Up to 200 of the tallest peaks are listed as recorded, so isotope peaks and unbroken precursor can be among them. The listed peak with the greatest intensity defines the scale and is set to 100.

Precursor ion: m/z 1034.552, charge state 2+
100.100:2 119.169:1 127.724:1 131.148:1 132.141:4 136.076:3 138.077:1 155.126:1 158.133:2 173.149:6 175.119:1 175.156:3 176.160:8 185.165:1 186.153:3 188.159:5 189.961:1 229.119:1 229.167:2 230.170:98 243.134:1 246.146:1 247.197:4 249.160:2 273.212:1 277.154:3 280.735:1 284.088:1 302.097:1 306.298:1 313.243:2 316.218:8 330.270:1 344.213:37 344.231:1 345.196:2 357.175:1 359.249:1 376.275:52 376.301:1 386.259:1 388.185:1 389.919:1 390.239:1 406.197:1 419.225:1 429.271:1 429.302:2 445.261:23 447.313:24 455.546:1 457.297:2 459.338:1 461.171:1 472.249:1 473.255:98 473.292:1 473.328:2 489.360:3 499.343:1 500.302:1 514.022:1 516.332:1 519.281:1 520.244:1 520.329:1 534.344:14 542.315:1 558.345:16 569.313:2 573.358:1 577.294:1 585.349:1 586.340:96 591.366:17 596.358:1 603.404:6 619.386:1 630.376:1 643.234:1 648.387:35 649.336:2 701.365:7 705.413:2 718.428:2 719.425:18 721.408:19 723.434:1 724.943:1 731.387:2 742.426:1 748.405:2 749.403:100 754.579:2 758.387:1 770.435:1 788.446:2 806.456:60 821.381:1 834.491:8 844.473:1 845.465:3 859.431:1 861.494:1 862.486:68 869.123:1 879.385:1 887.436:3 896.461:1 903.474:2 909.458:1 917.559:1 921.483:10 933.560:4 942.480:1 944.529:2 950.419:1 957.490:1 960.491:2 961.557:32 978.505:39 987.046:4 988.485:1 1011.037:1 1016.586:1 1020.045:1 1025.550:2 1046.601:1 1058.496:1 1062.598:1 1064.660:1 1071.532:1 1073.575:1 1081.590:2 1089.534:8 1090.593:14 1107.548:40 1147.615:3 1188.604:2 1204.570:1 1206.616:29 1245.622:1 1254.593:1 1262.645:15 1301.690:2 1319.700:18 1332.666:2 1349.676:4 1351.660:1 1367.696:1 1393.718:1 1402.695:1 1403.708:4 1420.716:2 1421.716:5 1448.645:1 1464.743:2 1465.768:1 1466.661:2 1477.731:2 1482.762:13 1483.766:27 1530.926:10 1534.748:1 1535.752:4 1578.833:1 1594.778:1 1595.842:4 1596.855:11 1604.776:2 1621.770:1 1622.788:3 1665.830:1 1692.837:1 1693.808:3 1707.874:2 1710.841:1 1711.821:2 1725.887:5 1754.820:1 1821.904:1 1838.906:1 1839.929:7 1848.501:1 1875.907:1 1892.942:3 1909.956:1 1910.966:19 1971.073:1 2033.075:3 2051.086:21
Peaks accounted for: 376.275 [y1 +K[TMT6plex]], 447.313 [y2 +A], 534.344 [y3 +S], 591.366 [y4 +G], 648.387 [y5 +G], 719.425 [y6 +A], 806.456 [y7 +S], 921.483 [y8 +D], 978.505 [y9 +G], 1107.548 [y10 +E], 1206.616 [y11 +V], 1319.700 [y12 +L], 1482.762 [y13 +Y], 1595.842 [y14 +L], 344.213 [b1 +[TMT6plex]-N], 473.255 [b2 +E], 586.340 [b3 +L], 749.403 [b4 +Y], 862.486 [b5 +L], 961.557 [b6 +V], 1090.593 [b7 +E], 1147.615 [b8 +G], 1262.645 [b9 +D], 1349.676 [b10 +S], 1420.716 [b11 +A], 1477.731 [b12 +G], 1534.748 [b13 +G], 1692.837 [b15 +SA], 359.249 [y1-NH3], 429.302 [y2-H2O], 516.332 [y3-H2O], 573.358 [y4-H2O], 630.376 [y5-H2O], 788.446 [y7-H2O], 903.474 [y8-H2O], 960.491 [y9-H2O], 1089.534 [y10-H2O], 1188.604 [y11-H2O], 1301.690 [y12-H2O], 1464.743 [y13-H2O], 1578.833 [y14-NH3], 1707.874 [y15-NH3], 569.313 [b3-NH3], 731.387 [b4-H2O], 844.473 [b5-H2O], 845.465 [b5-NH3], 944.529 [b6-NH3], 1073.575 [b7-NH3], 1245.622 [b9-NH3], 1402.695 [b11-H2O], 1604.776 [b14-NH3], 316.218 [a1], 445.261 [a2], 558.345 [a3], 721.408 [a4], 834.491 [a5], 933.560 [a6], 1062.598 [a7], 1025.550 [precursor-H2O^2+], 229.119 [internal-VE], 243.134 [internal-EL], 249.160 [internal-LY-CO], 277.154 [internal-LY], 284.088 [internal-EGD-H2O], 302.097 [internal-EGD], 388.185 [internal-ELY-H2O], 390.239 [internal-LYL], 406.197 [internal-ELY], 519.281 [internal-ELYL], 136.076 [imm. Y], 230.170 [cleaved tag], 131.148 [reporter ion]
Call: [TMT6plex]-NELYLVEGDSAGGSAK[TMT6plex]
Estimated probability: 99%
Modified residues: a TMT 6/10/11-plex tag on the N-terminus and a TMT 6/10/11-plex tag on K16
Molecular formula: C84[13C]8H148N20[15N]2O31
Calculated mass: 2067.0890 Da
Neutral mass: 2067.089 Da
Order not fixed by the main ion series: none

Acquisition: Taxon: Staphylococcus aureus. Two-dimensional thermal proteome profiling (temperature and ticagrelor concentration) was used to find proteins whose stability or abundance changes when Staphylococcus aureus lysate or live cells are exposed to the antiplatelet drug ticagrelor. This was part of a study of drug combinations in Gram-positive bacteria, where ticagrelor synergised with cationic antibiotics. Recorded for this sample: tmt mix: ticagrelor doses and temperatures (2D thermal proteome profiling). Proteolysis was carried out with trypsin. MS instrument: Q Exactive.